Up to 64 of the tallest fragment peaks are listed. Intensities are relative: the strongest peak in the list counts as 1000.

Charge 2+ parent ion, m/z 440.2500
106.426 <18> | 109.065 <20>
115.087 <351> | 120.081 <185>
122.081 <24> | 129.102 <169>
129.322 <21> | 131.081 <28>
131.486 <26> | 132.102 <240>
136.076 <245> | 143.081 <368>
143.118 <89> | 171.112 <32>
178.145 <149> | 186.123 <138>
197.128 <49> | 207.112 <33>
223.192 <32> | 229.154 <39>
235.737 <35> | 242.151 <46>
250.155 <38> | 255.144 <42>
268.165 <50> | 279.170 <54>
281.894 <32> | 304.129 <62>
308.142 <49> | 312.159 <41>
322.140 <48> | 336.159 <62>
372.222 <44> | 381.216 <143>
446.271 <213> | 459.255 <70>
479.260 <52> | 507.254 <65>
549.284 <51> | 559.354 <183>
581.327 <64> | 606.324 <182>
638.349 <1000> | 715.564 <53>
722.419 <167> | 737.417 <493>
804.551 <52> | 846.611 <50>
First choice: AAVGKSSFL
Confidence: 70%
Close rivals: AAVGKYGTL [25%]
More than one sequence is compatible with the scan.
Annotated peaks (best match):
| m/z | ion |
|---|---|
| 132.102 | y1 |
| 279.170 | y2 |
| 581.327 | y5 |
| 638.349 | y6 |
| 737.417 | y7 |
| 143.081 | b2 |
| 242.151 | b3 |
| 115.087 | a2 |
| 143.118 | internal AV-CO |
| 171.112 | internal AV |
| 186.123 | internal GK |
| 304.129 | internal SSF-H2O |
| 322.140 | internal SSF |
| 372.222 | internal VGKS |
| 120.081 | immonium F |

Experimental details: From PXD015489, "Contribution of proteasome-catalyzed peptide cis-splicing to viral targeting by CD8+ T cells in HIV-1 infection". This sample is of Homo sapiens origin. The study asks whether proteasome-catalyzed peptide cis-splicing generates HLA class I-bound HIV-1 epitopes on infected cells. HLA-I peptides were immunoprecipitated from HIV-1-infected and uninfected human cell lines (C8166 T cells and CD4.221 single HLA allele transfectants) and sequenced de novo by LC-MS/MS to find spliced viral peptides. Cells lysed, HLA-I complexes immunoprecipitated with W6/32, peptides acid-eluted, RP-HPLC fractionated (odd/even pools without beta2-microglobulin), label-free LC-MS/MS on Orbitrap Fusion Lumos with de novo sequencing. Conditions of this sample: strain: CD4.221 HLA-C*03:03 transfectant; material: B cell line cells; treatment: HIV-1 NL4-3 infection; extract: HLA class I-bound peptides (W6/32 immunoprecipitation). No protease was used to prepare these peptides. The instrument used was Orbitrap Fusion Lumos.